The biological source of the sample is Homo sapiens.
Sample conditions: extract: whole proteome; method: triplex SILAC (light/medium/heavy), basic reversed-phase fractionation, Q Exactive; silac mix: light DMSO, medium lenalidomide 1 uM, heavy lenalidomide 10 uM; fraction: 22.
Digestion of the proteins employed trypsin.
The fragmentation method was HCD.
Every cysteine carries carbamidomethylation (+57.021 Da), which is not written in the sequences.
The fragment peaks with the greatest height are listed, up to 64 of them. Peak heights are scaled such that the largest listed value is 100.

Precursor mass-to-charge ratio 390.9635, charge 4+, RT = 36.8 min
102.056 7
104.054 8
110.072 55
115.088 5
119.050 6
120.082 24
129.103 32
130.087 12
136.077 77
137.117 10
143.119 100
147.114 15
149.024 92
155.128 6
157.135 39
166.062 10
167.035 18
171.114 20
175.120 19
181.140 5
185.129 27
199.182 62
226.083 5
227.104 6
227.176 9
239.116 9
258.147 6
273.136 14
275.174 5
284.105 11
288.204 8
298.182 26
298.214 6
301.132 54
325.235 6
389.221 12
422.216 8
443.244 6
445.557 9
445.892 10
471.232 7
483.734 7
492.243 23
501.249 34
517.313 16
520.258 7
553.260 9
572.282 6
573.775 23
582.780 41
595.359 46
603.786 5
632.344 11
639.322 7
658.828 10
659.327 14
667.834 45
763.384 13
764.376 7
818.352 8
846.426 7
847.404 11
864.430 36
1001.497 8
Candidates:
1) LLGLYHTMDKNQK: 99%
Elemental formula: C69H113N19O20S; Theoretical neutral mass: 1559.8130 Da; Mass error: +7.6 ppm; Cleavages seen: 11 of 12; From protein: N-alpha-acetyltransferase 25, NatB auxiliary subunit (NAA25, Q14CX7); Residues: 423-435; Species: Homo sapiens; Precursor neutral mass: 1559.825 Da; Residues whose order the peaks leave open: none
Interpreted peaks: y1 147.114; y2 275.174; y3 389.221; y4 517.313; y5 632.344; y6 763.384; y7 864.430; y8 1001.497; y8^2 501.249; y9^2 582.780; y10^2 639.322; y11^2 667.834; y11^3 445.557; b2 227.176; y1-H2O 129.103; y1-NH3 130.087; y2-NH3 258.147; y7-H2O 846.426; y7-NH3 847.404; y8-H2O^2 492.243; y9-H2O^2 573.775; y11-H2O^2 658.828; y11-NH3^2 659.327; a2 199.182; internal LG-CO 143.119; internal LG 171.114; internal HT 239.116; internal YH-CO 273.136; internal YH 301.132; immonium M 104.054; immonium H 110.072; immonium Y 136.077; y11^3 13C 445.892